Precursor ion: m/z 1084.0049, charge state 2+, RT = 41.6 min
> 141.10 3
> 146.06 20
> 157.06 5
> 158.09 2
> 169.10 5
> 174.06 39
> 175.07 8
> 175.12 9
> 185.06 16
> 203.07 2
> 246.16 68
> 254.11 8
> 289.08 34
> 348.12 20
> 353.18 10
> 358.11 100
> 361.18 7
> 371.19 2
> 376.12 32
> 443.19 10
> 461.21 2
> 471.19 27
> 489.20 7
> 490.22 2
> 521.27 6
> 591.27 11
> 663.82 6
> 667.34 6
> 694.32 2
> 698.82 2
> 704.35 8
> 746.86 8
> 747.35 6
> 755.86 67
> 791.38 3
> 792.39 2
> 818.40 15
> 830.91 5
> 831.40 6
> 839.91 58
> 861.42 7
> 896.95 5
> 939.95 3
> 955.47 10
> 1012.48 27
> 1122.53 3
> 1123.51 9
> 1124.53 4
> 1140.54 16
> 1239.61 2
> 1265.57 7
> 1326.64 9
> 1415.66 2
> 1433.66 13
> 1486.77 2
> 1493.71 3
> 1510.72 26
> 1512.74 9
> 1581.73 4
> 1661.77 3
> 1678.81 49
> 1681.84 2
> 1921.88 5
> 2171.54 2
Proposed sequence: (+42.01)-MDSIPAPSSVQGHNLTEDAR (99%)
Chemical formula: C89H143N27O34S
Theoretical neutral mass: 2166.0011 Da
Precursor error: -2.7 ppm
Source protein: RNA polymerase II elongation factor ELL3 (ELL3, Q9HB65)
Residues: 116-135
Observed mass: 2165.995 Da
Stretches of unproven order: P7-S8
Fragment assignments:
> 141.10 3 internal PA-CO
> 146.06 20 a1
> 157.06 5 internal SS-H2O
> 158.09 2 y1-NH3
> 169.10 5 internal PA
> 174.06 39 b1
> 175.07 8 internal SS
> 175.12 9 y1
> 185.06 16 internal DS-H2O
> 203.07 2 internal DS
> 246.16 68 y2
> 254.11 8 ?
> 289.08 34 b2
> 348.12 20 a3
> 353.18 10 internal PAPS
> 358.11 100 b3-H2O
> 361.18 7 y3
> 371.19 2 internal PSSV
> 376.12 32 b3
> 443.19 10 ?
> 461.21 2 a4
> 471.19 27 b4-H2O
> 489.20 7 b4
> 490.22 2 y4
> 521.27 6 ?
> 591.27 11 y5
> 663.82 6 y12++
> 667.34 6 ?
> 694.32 2 ?
> 698.82 2 y13-NH3++
> 704.35 8 y6
> 746.86 8 y14-H2O++
> 747.35 6 y14-NH3++
> 755.86 67 y14++
> 791.38 3 y15++
> 792.39 2 ?
> 818.40 15 y7
> 830.91 5 y16-H2O++
> 831.40 6 y16-NH3++
> 839.91 58 y16++
> 861.42 7 ?
> 896.95 5 ?
> 939.95 3 ?
> 955.47 10 y8
> 1012.48 27 y9
> 1122.53 3 y10-H2O
> 1123.51 9 y10-NH3
> 1124.53 4 ?
> 1140.54 16 y10
> 1239.61 2 y11
> 1265.57 7 ?
> 1326.64 9 y12
> 1415.66 2 ?
> 1433.66 13 ?
> 1486.77 2 ?
> 1493.71 3 y14-NH3
> 1510.72 26 y14
> 1512.74 9 ?
> 1581.73 4 ?
> 1661.77 3 y16-NH3
> 1678.81 49 y16
> 1681.84 2 ?
> 1921.88 5 b18
> 2171.54 2 ?

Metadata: The sample material stems from Homo sapiens. Fragmentation = HCD.